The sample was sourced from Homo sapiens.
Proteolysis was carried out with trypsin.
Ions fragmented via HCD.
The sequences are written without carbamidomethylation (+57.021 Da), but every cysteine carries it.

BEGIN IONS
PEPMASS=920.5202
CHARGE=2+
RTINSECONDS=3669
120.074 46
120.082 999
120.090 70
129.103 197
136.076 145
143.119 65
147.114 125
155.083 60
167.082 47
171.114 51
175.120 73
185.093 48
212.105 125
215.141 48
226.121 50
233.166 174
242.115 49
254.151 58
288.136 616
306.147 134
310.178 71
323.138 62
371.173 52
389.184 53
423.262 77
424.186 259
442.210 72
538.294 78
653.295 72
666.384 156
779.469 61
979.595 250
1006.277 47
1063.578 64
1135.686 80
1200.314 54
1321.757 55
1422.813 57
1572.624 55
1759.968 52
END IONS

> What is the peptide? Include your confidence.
{"ASFITANGVSLLKDLYK": "almost certain"}

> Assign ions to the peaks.
imm(F) = 120.08 | b3-H2O = 288.14 | y8 = 979.60 | y1-H2O = 129.10 | y5 = 666.38 | imm(Y) = 136.08 | b3 = 306.15 | y1 = 147.11 | y10 = 1135.69 | y4 = 538.29 | y3 = 423.26 | y2 = 310.18 | y6 = 779.47 | int. IT = 215.14

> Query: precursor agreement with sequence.
Computed m/z 920.5144, giving +6.3 ppm error.

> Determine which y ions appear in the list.
y1, y2, y3, y4, y5, y6, y8 and y10.